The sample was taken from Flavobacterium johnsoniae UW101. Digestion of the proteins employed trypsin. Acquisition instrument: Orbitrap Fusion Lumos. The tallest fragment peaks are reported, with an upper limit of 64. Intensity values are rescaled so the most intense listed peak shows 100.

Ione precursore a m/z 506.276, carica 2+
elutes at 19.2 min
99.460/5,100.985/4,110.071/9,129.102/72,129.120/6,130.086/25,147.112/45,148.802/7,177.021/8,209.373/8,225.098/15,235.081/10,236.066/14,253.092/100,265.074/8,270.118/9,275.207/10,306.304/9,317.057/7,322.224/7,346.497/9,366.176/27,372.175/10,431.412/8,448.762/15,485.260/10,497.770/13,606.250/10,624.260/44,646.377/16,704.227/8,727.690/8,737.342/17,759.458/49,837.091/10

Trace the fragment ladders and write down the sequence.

The precursor at m/z 506.276, charge 2+, has a neutral mass of 1010.537 Da.

Starting from water plus a proton (19.018), the y series reads from the C-terminus:
y1 147.112: +128.094 = K
y2 275.207: +128.095 = K
y 646.377: +371.170 = a gap that this step does not resolve
y 759.458: +113.081 = L/I
Last y -> MH+ (whole peptide): 252.09 = a gap consistent with D + H

b ladder as read from the N-terminus, with a proton (1.007) as the base:
b2 253.092: +252.085 = a gap consistent with D + H
b3 366.176: +113.084 = L/I
b5 624.260: +258.084 = tentatively E + E
b6 737.342: +113.082 = L/I
What remains between the final b ion and the whole peptide (MH+, less water)? 256.19 = tentatively K + K

Reading, N- to C-terminus: <252.085>L<258.084>LKK (unresolved stretches are given as masses). Any L could be I.

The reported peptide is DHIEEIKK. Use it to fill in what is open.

252.085 Da is DH, whose residues add up to 252.086.
258.084 Da is EE, whose residues add up to 258.085.
Total: 1010.540 Da calculated, 1010.537 Da from the precursor.

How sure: 0.99
Peak annotations: 110.071 immonium H, 129.102 y1-H2O, 130.086 y1-NH3, 147.112 y1, 225.098 a2, 235.081 b2-H2O, 253.092 b2, 275.207 y2, 366.176 b3, 372.175 internal IEE, 448.762 y7^2, 485.260 internal IEEI, 606.250 b5-H2O, 624.260 b5, 646.377 y5, 737.342 b6, 759.458 y6